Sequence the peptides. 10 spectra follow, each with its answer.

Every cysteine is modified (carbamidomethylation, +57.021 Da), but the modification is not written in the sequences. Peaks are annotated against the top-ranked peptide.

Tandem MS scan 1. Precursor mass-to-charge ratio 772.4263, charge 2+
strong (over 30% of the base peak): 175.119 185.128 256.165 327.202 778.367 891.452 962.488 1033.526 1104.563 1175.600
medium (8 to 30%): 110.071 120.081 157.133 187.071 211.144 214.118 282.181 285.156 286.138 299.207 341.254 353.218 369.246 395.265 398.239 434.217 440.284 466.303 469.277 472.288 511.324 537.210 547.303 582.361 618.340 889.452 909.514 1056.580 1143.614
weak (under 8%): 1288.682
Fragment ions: y1+ +R (175.119) | y3+ +CV (434.217) | y4+ +L (547.303) | y5+ +A (618.340) | y6+ +C (778.367) | y7+ +L (891.452) | y8+ +A (962.488) | y9+ +A (1033.526) | y10+ +A (1104.563) | y11+ +A (1175.600) | y12+ +L (1288.682) | b2+ +AL (185.128) | b3+ +A (256.165) | b4+ +L (369.246) | b5+ +A (440.284) | b6+ +A (511.324) | b7+ +A (582.361) | a2+ (157.133) | a4+ (341.254) | internal-AAA (214.118) | internal-AAAA (285.156) | internal-ALAA (327.202)
Likeliest peptide: ALALAAAALCALCVR
Confidence: very high
Molecular formula: C66H118N20O18S2
Explained intensity: 75%

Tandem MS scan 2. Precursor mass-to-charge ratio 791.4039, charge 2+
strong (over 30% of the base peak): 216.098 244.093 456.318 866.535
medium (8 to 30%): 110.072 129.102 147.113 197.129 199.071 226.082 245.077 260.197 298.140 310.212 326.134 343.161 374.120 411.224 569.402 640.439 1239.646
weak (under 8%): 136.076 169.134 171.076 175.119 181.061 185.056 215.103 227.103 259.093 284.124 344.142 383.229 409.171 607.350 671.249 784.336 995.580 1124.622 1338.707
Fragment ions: y1+ +K (147.113) | y2+ +L (260.197) | y4+ +PV (456.318) | y5+ +L (569.402) | y6+ +A (640.439) | y8+ +PE (866.535) | y9+ +E (995.580) | y10+ +E (1124.622) | y11+ +D (1239.646) | y12+ +V (1338.707) | b2+ +NE (244.093) | b3+ +V (343.161) | y1-H2O+ (129.102) | b2-H2O+ (226.082) | b3-NH3+ (326.134) | a2+ (216.098) | internal-PV-CO (169.134) | internal-PV (197.129) | internal-VD (215.103) | internal-EP (227.103) | internal-DE (245.077) | internal-EE (259.093) | internal-PEA (298.140) | internal-LPV (310.212) | internal-DEE (374.120) | internal-PEAL (411.224)
Likeliest peptide: NEVDEEPEALPVLK
Confidence: very high
Molecular formula: C69H112N16O26
Explained intensity: 85%
Species: Spodoptera frugiperda

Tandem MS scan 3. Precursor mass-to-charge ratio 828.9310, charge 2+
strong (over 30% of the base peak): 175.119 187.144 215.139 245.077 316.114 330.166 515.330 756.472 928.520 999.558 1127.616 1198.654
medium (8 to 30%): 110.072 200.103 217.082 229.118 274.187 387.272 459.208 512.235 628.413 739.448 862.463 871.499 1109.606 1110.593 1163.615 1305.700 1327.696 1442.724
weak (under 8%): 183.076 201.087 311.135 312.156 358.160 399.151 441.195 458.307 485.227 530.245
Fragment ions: y1+ +R (175.119) | y2+ +V (274.187) | y3+ +L (387.272) | y4+ +A (458.307) | y5+ +G (515.330) | y6+ +L (628.413) | y7+ +Q (756.472) | y8+ +D (871.499) | y9+ +G (928.520) | y10+ +A (999.558) | y11+ +Q (1127.616) | y12+ +A (1198.654) | y13+ +E (1327.696) | y14+ +D (1442.724) | b2+ +TL (215.139) | b3+ +D (330.166) | b4+ +E (459.208) | b5+ +A (530.245) | y7-NH3+ (739.448) | y11-H2O+ (1109.606) | y11-NH3+ (1110.593) | b3-H2O+ (312.156) | b4-H2O+ (441.195) | b5-H2O+ (512.235) | a2+ (187.144) | internal-EA-H2O (183.076) | internal-AQ (200.103) | internal-EA (201.087) | internal-DE-CO (217.082) | internal-LD (229.118) | internal-DE (245.077) | internal-DEA (316.114) | internal-LDE (358.160)
Likeliest peptide: TLDEAQAGDQLGALVR
Confidence: very high
Molecular formula: C69H117N21O26
Explained intensity: 93%

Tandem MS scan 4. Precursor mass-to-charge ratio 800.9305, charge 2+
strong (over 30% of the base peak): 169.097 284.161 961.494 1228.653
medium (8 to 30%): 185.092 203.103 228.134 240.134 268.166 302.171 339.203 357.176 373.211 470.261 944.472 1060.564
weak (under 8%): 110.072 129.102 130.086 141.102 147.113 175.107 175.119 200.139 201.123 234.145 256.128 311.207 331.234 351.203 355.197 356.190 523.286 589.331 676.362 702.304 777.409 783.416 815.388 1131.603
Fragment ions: y1+ +K (147.113) | y5+ (589.331) | y6+ +S (676.362) | y7+ +T (777.409) | y9+ +PS (961.494) | y10+ +V (1060.564) | y11+ +A (1131.603) | y12+ +P (1228.653) | b2+ +TT (203.103) | b3+ +V (302.171) | b4+ +A (373.211) | b5+ +P (470.261) | y1-H2O+ (129.102) | y1-NH3+ (130.086) | y9-NH3+ (944.472) | b2-H2O+ (185.092) | b3-H2O+ (284.161) | b4-H2O+ (355.197) | b6-H2O+ (523.286) | a2+ (175.107) | internal-AP-CO (141.102) | internal-AP (169.097) | internal-TV (201.123) | internal-APA (240.134) | internal-VAP (268.166) | internal-VAPA (339.203) | internal-NQL (356.190)
Likeliest peptide: TTVAPAVPSTSSNQLK
Confidence: very high
Molecular formula: C68H117N19O25
Explained intensity: 84%

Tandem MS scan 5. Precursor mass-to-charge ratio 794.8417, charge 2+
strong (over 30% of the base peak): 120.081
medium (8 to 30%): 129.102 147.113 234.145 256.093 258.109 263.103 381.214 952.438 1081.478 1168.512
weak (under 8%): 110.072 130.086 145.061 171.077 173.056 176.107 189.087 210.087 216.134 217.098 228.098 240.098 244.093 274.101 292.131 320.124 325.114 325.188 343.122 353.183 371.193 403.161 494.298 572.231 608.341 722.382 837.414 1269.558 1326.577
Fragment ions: y1+ +K (147.113) | y2+ +S (234.145) | y3+ +F (381.214) | y4+ +L (494.298) | y5+ +N (608.341) | y1-H2O+ (129.102) | y1-NH3+ (130.086) | y2-H2O+ (216.134) | b4-NH3+ (403.161) | internal-TS-H2O (171.077) | internal-TS (189.087) | Imm-F (120.081)
Likeliest peptide: FNGTSEDDDNLFSK
Confidence: high
Molecular formula: C67H97N17O28
Explained intensity: 56%
Species: Spodoptera frugiperda

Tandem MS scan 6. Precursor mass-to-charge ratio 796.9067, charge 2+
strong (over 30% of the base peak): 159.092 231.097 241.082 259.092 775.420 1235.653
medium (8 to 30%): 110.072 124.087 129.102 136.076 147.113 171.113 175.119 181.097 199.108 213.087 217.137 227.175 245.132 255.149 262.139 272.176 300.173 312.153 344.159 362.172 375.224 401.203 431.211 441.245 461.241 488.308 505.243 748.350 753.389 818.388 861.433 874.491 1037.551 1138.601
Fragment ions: y1+ +K (147.113) | y2+ +D (262.139) | y3+ +I (375.224) | y4+ +I (488.308) | y7+ +SAE (775.420) | y8+ +V (874.491) | y9+ +Y (1037.551) | y10+ +T (1138.601) | y11+ +P (1235.653) | b2+ +EE (259.092) | b7+ (818.388) | y1-H2O+ (129.102) | b2-H2O+ (241.082) | a2+ (231.097) | internal-PT-CO (171.113) | internal-PT-H2O (181.097) | internal-PT (199.108) | internal-II (227.175) | internal-PTY-H2O (344.159) | internal-PTY (362.172) | internal-SAEI (401.203) | internal-VPTY (461.241) | Imm-Y (136.076)
Likeliest peptide: EEVPTYVSAEIIDK
Confidence: very high
Molecular formula: C71H113N15O26
Explained intensity: 64%
Species: Spodoptera frugiperda

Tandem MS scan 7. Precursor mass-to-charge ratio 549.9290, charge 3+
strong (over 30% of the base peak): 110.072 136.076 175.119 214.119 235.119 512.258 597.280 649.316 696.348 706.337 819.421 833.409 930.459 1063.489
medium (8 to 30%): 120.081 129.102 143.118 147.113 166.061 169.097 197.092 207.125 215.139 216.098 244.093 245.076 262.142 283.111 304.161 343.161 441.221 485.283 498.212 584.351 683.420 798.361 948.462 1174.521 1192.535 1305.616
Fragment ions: y1+ +R (175.119) | y2+ +E (304.161) | y3+ +H (441.221) | y4+ +A (512.258) | y5+ +H (649.316) | y6+ +G (706.337) | y7+ +L (819.421) | y8+ +E (948.462) | y9+ +D (1063.489) | y10+ +E (1192.535) | y11+ +L (1305.616) | b2+ +VN (214.119) | b3+ +E (343.161) | y8-H2O+ (930.459) | y10-H2O+ (1174.521) | b2-NH3+ (197.092) | internal-NE-CO (216.098) | internal-NE (244.093) | internal-ED (245.076) | Imm-H (110.072)
Likeliest peptide: VNELEDELGHAHER
Confidence: very high
Molecular formula: C68H106N22O26
Explained intensity: 50%

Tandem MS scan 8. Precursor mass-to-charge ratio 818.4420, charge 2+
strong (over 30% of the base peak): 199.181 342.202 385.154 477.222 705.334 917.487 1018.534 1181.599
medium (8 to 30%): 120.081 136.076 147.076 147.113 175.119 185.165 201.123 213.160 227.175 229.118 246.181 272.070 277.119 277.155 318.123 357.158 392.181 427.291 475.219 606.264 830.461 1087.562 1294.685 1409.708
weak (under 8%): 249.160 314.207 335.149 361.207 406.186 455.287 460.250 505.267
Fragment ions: y1+ +R (175.119) | y2+ +C (335.149) | y3+ +A (406.186) | y4+ +A (477.222) | y5+ +E (606.264) | y6+ +V (705.334) | y8+ +VL (917.487) | y9+ +T (1018.534) | y10+ +Y (1181.599) | y11+ +L (1294.685) | y12+ +D (1409.708) | b2+ +LL (227.175) | b3+ +D (342.202) | b4+ +L (455.287) | y2-NH3+ (318.123) | a2+ (199.181) | a3+ (314.207) | a4+ (427.291) | internal-VL-CO (185.165) | internal-TV (201.123) | internal-VL (213.160) | internal-LD (229.118) | internal-LY-CO (249.160) | internal-LY (277.155) | internal-DLY (392.181) | internal-LDLY (505.267) | Imm-Y (136.076)
Likeliest peptide: LLDLYTVLVEAACR
Confidence: very high
Molecular formula: C73H122N18O22S
Explained intensity: 79%

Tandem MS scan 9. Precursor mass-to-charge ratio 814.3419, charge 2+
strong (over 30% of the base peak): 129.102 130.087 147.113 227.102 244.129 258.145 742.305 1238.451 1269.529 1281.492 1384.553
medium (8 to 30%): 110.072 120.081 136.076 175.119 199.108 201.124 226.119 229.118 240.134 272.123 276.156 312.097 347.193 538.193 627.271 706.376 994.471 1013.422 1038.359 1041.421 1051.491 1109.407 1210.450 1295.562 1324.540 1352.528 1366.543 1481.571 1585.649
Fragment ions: y1+ +K (147.113) | y2+ +E (276.156) | y3+ +A (347.193) | b10+ (1210.450) | b11+ +A (1281.492) | b12+ +A (1352.528) | b13+ +E (1481.571) | y1-H2O+ (129.102) | y1-NH3+ (130.087) | y2-H2O+ (258.145) | a12+ (1324.540) | internal-AEA (272.123)
Likeliest peptide: [+42.0106]-MASKM[+15.9949]ENCAEAAEK
Confidence: high
Molecular formula: C63H106N18O26S3
Explained intensity: 38%
Species: Spodoptera frugiperda

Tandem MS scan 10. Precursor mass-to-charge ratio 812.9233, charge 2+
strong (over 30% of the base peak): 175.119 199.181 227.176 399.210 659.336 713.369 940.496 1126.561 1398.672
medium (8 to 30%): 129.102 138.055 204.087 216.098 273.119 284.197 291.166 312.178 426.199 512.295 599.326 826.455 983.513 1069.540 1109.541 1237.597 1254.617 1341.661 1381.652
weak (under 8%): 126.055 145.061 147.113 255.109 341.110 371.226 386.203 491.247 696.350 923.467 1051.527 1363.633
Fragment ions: y1+ +R (175.119) | y2+ +H (312.178) | y3+ +S (399.210) | y4+ +I (512.295) | y5+ +S (599.326) | y6+ +N (713.369) | y7+ +I (826.455) | y8+ +N (940.496) | y9+ +E (1069.540) | y10+ +G (1126.561) | y11+ +Q (1254.617) | y12+ +S (1341.661) | y13+ +G (1398.672) | b2+ +II (227.176) | b3+ +G (284.197) | b4+ +S (371.226) | y6-NH3+ (696.350) | y8-NH3+ (923.467) | y9-H2O+ (1051.527) | y10-NH3+ (1109.541) | y11-NH3+ (1237.597) | y13-NH3+ (1381.652) | a2+ (199.181) | internal-GS (145.061) | internal-SQ (216.098) | internal-GSQ-H2O (255.109) | internal-GSQ (273.119) | internal-IGSQ (386.203)
Likeliest peptide: IIGSQGENINSISHR
Confidence: very high
Molecular formula: C67H113N23O24
Explained intensity: 86%

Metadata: Species listed for the study: Spodoptera frugiperda and Trichoplusia ni. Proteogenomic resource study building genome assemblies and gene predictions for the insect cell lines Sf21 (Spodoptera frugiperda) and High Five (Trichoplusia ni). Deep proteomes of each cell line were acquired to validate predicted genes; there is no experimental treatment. The digesting enzyme was trypsin. Fragment peaks have been charge-reduced to 1+ wherever their charge could be determined.